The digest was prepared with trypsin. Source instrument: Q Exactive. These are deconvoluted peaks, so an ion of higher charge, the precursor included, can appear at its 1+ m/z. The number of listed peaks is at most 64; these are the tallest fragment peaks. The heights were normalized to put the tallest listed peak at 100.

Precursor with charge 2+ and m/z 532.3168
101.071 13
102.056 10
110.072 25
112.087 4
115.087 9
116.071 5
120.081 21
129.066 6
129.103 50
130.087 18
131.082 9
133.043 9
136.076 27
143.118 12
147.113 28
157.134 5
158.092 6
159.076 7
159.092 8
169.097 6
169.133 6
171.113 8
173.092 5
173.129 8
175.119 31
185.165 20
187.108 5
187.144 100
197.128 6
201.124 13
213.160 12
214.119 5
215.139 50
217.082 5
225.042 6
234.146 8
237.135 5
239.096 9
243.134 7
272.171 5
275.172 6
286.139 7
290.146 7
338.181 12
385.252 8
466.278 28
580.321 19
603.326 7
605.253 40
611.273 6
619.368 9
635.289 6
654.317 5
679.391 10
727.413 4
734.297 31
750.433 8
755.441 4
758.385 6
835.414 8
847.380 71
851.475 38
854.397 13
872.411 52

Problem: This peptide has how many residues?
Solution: Length: 10 residues.

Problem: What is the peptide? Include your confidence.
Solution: LVTAVNPPPR, 99%

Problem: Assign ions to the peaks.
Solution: 112.087 is immonium R-NH3 | 158.092 is y1-NH3 | 175.119 is y1 | 185.165 is a2 | 213.160 is b2 | 272.171 is y2 | 466.278 is y4 | 580.321 is y5 | 679.391 is y6 | 750.433 is y7 | 851.475 is y8

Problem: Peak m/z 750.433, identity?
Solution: The peak at m/z 750.433 belongs to y7, i.e. the last 7 residues (AVNPPPR), charge 1+.